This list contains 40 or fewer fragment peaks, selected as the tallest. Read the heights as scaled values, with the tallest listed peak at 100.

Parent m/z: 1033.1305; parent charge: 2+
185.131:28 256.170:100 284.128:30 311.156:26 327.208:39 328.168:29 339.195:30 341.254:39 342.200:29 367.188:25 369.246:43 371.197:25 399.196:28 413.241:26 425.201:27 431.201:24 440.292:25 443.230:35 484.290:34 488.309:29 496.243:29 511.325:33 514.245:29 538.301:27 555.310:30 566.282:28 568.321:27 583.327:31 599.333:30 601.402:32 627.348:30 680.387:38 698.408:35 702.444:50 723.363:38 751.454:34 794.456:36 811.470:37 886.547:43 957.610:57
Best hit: ALAIAQQADIIAALTLEVLK
Confidence: 0.90
PTMs: none; Chemical formula: C94H165N23O28; Error: +13.1 ppm; Bond coverage: 9 of 19; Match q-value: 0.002; Protein: Histidine ammonia-lyase (HAL, A0A671U271); Position in protein: 353-372; Observed mass: 2064.246 Da; Stretches of unproven order: A1-L2, Q6-I11, A13-L14, E17-K20
Peak identities: b2 185.131, b3 256.170, int. AQQ 328.168, y3-H2O 341.254, int. DII 342.200, b4 369.246, int. ADII 413.241, b5 440.292, y4 488.309, y5 601.402, y6 702.444, y8 886.547, y9 957.610

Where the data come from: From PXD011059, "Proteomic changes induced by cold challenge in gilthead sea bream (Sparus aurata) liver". The sample is from Sparus aurata. Recorded for this sample: material: liver (pool of three fish); time: t0 (start, 18 °C); medium: experimental feed formulation; setting: recirculating aquaculture system tanks; extract: urea/thiourea/CHAPS protein extract, filter-aided tryptic digest. Protease used: trypsin. Instrument = Q-Tof Ultima.